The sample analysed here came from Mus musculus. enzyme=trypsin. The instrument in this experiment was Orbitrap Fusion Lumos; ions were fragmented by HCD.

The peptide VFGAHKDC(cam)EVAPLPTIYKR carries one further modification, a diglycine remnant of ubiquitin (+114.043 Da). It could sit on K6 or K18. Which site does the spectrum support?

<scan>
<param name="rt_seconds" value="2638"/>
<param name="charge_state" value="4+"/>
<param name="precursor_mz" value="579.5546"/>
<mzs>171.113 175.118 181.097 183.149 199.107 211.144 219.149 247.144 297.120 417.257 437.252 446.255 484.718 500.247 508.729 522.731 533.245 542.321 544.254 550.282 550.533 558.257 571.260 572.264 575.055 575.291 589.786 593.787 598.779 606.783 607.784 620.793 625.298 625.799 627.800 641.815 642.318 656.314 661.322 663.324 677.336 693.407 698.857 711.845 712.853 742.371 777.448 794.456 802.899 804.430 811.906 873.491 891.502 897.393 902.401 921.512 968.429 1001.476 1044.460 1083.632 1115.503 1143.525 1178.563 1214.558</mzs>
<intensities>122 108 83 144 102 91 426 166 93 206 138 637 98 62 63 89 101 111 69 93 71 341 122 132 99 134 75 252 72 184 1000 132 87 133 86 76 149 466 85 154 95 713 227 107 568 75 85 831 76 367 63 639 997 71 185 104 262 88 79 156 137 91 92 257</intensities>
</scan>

The fragment evidence, b11++ at 607.784, y5 at 794.456 and y6 at 891.502, agrees with K18 but not with K6. VFGAHKDC(cam)EVAPLPTIYK(gg)R, with K18 as the site.

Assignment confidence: firm
Fragment annotation: int(VA) = 171.11; y1 = 175.12; int(PT-H2O) = 181.10; int(PL-CO) = 183.15; int(PT) = 199.11; int(PL) = 211.14; a2 = 219.15; b2 = 247.14; y2 = 417.26; y6-H2O++ = 437.25; y6++ = 446.26; b9++ = 522.73; y8-H2O++ = 542.32; b10++ = 572.26; prec-H2O++++ = 575.06; prec-NH3++++ = 575.29; b11-H2O++ = 598.78; b11++ = 607.78; b12++ = 656.31; y4 = 693.41; b13++ = 712.85; y5 = 794.46; b15-H2O++ = 802.90; b15++ = 811.91; y6-H2O = 873.49; y6 = 891.50; b8-H2O = 897.39; b9 = 1044.46; y8-H2O = 1083.63; b10 = 1143.53; b11 = 1214.56